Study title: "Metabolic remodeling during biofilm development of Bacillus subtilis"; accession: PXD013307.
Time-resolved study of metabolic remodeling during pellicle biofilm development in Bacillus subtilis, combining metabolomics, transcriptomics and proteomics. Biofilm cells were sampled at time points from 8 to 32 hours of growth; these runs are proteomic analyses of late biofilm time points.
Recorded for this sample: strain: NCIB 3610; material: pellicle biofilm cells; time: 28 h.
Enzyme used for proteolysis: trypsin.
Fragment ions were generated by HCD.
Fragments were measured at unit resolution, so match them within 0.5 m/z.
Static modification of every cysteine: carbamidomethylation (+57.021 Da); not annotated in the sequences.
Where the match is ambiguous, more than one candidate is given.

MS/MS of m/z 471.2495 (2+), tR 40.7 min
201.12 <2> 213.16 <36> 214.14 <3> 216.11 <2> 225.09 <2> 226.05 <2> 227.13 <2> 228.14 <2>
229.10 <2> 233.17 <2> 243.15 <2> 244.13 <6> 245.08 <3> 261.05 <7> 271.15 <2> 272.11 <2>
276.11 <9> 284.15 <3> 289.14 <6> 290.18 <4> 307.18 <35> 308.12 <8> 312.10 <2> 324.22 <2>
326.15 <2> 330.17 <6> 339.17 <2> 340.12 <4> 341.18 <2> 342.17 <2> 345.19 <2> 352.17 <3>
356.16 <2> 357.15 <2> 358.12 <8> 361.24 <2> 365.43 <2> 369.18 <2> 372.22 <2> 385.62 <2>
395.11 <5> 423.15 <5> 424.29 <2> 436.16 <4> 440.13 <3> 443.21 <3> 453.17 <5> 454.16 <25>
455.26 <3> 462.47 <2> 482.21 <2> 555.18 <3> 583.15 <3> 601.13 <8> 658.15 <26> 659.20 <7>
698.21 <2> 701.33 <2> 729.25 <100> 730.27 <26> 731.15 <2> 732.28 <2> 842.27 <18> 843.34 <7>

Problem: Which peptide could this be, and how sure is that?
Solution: VLAGFFCK
Certainty: 99%
Other possibilities: n/a

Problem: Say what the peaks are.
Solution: 729.25 y6; 213.16 b2; 307.18 y2; 730.27 y6 M+1; 658.15 y5; 454.16 y3; 842.27 y7; 601.13 y4; 659.20 y5 M+1; 843.34 y7 M+1; 289.14 y2-H2O; 436.16 y3-H2O; 455.26 y3 M+1; 284.15 b3

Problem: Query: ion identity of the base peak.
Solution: m/z 729.25 is due to y6, that is, the last 6 residues (AGFFCK), charge 1+.

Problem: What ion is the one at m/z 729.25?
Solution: Ion: y6. m/z: 729.25. Corresponds to the last 6 residues (AGFFCK), charge 1+.

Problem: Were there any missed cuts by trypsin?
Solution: No.